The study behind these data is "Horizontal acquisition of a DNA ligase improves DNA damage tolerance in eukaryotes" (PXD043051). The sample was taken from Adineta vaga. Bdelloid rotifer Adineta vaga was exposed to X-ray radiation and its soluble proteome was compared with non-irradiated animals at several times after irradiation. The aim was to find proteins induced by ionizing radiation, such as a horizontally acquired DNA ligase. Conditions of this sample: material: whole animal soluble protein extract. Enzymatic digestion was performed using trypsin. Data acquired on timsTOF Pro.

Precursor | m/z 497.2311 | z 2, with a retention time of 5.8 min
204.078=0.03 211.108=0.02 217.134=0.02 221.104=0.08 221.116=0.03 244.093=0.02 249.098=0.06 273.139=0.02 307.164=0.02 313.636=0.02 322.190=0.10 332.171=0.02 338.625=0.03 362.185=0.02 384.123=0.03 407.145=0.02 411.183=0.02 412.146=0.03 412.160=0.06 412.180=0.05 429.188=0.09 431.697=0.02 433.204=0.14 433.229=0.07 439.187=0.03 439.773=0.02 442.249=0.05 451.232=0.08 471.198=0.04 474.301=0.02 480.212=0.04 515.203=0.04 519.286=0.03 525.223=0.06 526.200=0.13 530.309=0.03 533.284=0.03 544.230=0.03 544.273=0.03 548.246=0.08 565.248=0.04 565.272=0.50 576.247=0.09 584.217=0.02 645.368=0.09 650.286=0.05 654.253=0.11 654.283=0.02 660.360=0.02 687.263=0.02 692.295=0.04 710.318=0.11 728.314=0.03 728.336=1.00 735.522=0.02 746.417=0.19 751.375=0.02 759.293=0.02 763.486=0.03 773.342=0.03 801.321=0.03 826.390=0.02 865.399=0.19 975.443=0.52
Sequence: QHYNEFR
Probability correct: 0.99
Modifications: none; Mass error: +1.2 ppm; Bonds covered: 5 of 6; Residues whose order the peaks leave open: F6-R7
Marked peaks:
322.190: y2
451.232: y3
565.272: y4
728.336: y5
865.399: y6
433.204: y6²⁺
429.188: b3
548.246: y4-NH3
710.318: y5-H2O
249.098: b2-NH3
411.183: b3-H2O
412.160: b3-NH3
525.223: b4-H2O
526.200: b4-NH3
654.253: b5-H2O
801.321: b6-H2O
244.093: int. NE